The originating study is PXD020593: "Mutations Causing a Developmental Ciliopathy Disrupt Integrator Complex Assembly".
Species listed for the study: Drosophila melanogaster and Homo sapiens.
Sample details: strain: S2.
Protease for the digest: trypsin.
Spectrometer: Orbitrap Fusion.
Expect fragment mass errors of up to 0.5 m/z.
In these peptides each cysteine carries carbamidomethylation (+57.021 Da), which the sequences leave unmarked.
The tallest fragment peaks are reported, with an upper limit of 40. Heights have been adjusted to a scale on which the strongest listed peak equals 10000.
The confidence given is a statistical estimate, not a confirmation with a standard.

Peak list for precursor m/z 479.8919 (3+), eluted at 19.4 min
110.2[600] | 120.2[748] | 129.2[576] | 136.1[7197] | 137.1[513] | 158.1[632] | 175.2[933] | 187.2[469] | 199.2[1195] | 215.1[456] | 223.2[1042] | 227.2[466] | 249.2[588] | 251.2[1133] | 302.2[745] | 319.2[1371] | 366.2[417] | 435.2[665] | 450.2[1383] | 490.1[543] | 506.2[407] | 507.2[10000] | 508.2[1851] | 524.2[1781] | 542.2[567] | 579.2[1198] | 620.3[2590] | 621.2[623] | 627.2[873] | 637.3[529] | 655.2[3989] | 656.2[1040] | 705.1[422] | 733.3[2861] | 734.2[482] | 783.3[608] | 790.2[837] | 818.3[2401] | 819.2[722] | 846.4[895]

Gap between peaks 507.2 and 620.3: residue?
Between the peaks lies a gap of 113.1, matching leucine or isoleucine (L/I), for which the residue mass is 113.1.

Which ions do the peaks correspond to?
y1 +R: 175.2
y3 +SG: 319.2
y4 +M: 450.2
y5 +G: 507.2
y6 +L: 620.3
y7 +Y: 783.3
b2 +HI: 251.2
b3 +D: 366.2
b5 +TG: 524.2
b6 +M: 655.2
b7 +Y: 818.3
y1-NH3: 158.1
y2-NH3: 215.1
y5-NH3: 490.1
b5-H2O: 506.2
b6-H2O: 637.3
a2: 223.2
immonium Y: 136.1
y5 M+1: 508.2
y6 M+1: 621.2
b6 M+1: 656.2
b7 M+1: 819.2

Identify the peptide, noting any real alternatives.
- HIDTGMYLGMSGR, probability 99%

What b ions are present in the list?
b2, b3, b5, b6 and b7.

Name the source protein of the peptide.
GH21273p (BEST:LD29996, Q9VNA3, Drosophila melanogaster), residues 155 to 167.

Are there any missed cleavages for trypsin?
The peptide contains none.